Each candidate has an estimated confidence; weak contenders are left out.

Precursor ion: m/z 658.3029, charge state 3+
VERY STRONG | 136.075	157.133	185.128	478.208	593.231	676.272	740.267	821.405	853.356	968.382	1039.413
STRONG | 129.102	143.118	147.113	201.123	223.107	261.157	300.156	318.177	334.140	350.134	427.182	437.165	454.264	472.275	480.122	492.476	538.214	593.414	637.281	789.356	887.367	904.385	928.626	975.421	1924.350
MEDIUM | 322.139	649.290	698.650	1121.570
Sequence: LAVTSYADIADLM(ox)DC(cam)GNK (confidence 0.99)
Modifications: oxidation on M13 and carbamidomethylation on C15
Theoretical neutral mass: 1971.8918 Da
Intensity explained: 83%
Bonds covered: 12 of 17
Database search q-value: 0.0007
Source protein: Kinesin-like protein KIF1C (KIF1C, O43896)
Protein positions: 184-201
Taxon: Homo sapiens
Measured neutral mass: 1971.887 Da
Fragment annotation: 147.11 [y1], 261.16 [y2], 318.18 [y3], 478.21 [y4], 593.23 [y5], 740.27 [y6], 853.36 [y7], 427.18 [y7++], 968.38 [y8], 1039.41 [y9], 185.13 [b2], 472.28 [b5], 821.41 [b8], 129.10 [y1-H2O], 676.27 [y6-CH4SO], 789.36 [y7-CH4SO], 904.39 [y8-CH4SO], 975.42 [y9-CH4SO], 454.26 [b5-H2O], 157.13 [a2], 201.12 [internal VT], 300.16 [internal ADI], 322.14 [internal SYA], 350.13 [internal YAD], 437.17 [internal SYAD], 480.12 [internal M(ox)DC(cam)G], 136.08 [Y immonium]

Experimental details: Protease: trypsin. Measured on Orbitrap Fusion.